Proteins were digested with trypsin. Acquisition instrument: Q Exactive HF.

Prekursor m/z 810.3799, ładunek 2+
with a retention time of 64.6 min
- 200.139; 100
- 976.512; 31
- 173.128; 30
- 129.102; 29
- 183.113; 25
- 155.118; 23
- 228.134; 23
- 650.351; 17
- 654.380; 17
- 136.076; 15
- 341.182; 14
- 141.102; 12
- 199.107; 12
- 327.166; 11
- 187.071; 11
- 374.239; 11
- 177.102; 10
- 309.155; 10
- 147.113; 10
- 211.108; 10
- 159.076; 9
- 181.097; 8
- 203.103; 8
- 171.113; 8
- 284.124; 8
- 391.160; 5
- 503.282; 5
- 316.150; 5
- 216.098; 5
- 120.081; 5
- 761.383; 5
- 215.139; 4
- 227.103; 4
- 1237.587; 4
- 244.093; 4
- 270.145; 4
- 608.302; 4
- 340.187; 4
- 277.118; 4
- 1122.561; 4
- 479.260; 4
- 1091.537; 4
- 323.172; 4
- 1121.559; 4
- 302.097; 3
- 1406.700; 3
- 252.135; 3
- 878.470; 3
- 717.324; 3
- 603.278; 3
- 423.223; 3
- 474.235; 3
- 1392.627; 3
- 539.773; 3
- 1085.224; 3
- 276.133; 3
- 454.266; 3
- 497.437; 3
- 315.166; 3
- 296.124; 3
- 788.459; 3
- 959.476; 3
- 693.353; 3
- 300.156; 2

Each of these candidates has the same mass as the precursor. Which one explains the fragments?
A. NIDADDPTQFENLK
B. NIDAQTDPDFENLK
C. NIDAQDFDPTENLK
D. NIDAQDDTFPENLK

Best fit: A
b and y ions matched: 8 for A, 6 for B, 5 for C and 5 for D.

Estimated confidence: 0.99
Marked peaks: 120.081: imm(F), 129.102: y1-H2O, 147.113: y1, 200.139: a2, 211.108: b2-NH3, 228.134: b2, 300.156: int IDA, 302.097: int DAD, 309.155: int PTQ-H2O, 315.166: a3, 327.166: int PTQ, 374.239: y3, 391.160: int FEN, 474.235: int PTQF, 503.282: y4, 603.278: int PTQFE, 650.351: y5, 717.324: int PTQFEN, 761.383: y6-NH3, 959.476: y8-NH3, 976.512: y8, 1091.537: y9, 1392.627: y12